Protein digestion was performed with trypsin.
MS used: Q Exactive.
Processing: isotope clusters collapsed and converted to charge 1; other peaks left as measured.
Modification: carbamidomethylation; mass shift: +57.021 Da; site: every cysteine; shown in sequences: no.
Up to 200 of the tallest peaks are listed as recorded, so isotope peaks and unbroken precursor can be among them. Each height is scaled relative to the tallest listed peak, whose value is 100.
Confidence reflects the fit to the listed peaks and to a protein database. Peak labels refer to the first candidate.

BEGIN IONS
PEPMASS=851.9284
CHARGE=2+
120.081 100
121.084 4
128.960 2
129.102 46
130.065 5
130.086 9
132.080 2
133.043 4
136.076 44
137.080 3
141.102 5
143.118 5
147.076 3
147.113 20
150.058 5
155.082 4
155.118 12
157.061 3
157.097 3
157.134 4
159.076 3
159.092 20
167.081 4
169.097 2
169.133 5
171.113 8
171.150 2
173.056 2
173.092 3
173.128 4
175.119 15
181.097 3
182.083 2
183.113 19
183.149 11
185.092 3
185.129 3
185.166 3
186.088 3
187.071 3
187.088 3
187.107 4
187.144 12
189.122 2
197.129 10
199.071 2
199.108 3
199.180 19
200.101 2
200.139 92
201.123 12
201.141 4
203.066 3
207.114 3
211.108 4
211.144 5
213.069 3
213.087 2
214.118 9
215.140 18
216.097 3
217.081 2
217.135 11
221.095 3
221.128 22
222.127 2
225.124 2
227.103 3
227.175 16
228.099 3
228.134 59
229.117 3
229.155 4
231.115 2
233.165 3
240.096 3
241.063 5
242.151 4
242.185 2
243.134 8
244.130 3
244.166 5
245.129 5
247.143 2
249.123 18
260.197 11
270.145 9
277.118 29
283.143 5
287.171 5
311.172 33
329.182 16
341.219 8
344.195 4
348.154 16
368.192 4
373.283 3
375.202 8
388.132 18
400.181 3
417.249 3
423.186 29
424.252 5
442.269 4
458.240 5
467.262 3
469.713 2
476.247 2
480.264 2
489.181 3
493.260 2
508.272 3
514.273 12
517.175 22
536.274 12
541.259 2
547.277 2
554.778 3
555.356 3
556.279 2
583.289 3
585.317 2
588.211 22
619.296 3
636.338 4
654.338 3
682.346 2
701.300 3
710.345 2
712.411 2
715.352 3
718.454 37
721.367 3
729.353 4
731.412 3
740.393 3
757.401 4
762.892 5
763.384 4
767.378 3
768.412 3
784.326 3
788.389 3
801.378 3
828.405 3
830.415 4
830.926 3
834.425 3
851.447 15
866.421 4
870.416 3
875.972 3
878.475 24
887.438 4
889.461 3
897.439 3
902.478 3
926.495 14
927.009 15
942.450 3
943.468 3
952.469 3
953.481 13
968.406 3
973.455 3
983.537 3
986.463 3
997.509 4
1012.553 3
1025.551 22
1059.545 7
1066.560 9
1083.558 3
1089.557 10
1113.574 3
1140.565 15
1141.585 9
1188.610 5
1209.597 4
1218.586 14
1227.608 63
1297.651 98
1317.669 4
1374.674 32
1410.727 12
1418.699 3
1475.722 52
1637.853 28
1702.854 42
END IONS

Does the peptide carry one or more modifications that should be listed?
No modifications to list.

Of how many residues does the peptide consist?
Number of residues: 14.

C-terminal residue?
The residue is lysine (K).

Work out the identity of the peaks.
y1 at 147.113, y2 at 260.197, y3 at 373.283, y6 at 718.454, y7 at 878.475, y8 at 1025.551, y9 at 1140.565, y10 at 1227.608, y11 at 1374.674, y12 at 1475.722, b2 at 228.134, b3 at 329.182, b4 at 476.247, y1-H2O at 129.102, y1-NH3 at 130.086, y2-H2O at 242.185, y10-H2O at 1209.597, y12-H2O^2 at 729.353, b2-NH3 at 211.108, b3-H2O at 311.172, b4-H2O at 458.240, a2 at 200.139, precursor at 1702.854, immonium F at 120.081, immonium C(cam) at 133.043, immonium F isotope at 121.084, a2 isotope at 201.141

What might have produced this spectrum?
1. NITFSDFCPTFLLK (confidence 0.99)

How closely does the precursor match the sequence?
From the calculated m/z, 851.9291, an error of -0.8 ppm follows.

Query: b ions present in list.
b2, b3 and b4.